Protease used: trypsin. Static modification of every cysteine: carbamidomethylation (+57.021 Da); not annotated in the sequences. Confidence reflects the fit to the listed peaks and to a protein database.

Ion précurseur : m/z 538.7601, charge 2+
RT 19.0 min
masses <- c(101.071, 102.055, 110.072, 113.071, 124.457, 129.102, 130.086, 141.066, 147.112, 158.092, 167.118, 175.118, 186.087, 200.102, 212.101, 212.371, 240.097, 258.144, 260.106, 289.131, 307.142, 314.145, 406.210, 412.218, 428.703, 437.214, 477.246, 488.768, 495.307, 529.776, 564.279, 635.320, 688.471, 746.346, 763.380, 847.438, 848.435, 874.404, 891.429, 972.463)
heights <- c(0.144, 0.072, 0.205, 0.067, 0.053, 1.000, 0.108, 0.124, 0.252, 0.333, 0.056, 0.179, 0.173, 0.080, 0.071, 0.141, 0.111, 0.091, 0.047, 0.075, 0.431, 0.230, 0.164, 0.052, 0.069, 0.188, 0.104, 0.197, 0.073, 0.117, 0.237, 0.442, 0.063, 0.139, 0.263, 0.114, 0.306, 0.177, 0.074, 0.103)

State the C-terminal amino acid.
The residue is lysine (K).

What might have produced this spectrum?
  NAQQASAVCK [confident, 99%]

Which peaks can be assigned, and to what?
129.102 y1-H2O, 635.320 y6, 307.142 y2, 158.092 a2, 763.380 y7, 147.112 y1, 564.279 y5, 314.145 b3, 437.214 y8-H2O++, 874.404 y8-NH3, 186.087 b2, 406.210 y3, 101.071 Imm-Q, 746.346 y7-NH3, 130.086 y1-NH3, 477.246 y4, 258.144 int SAV, 200.102 int AQ, 289.131 y2-H2O, 891.429 y8, 260.106 int VC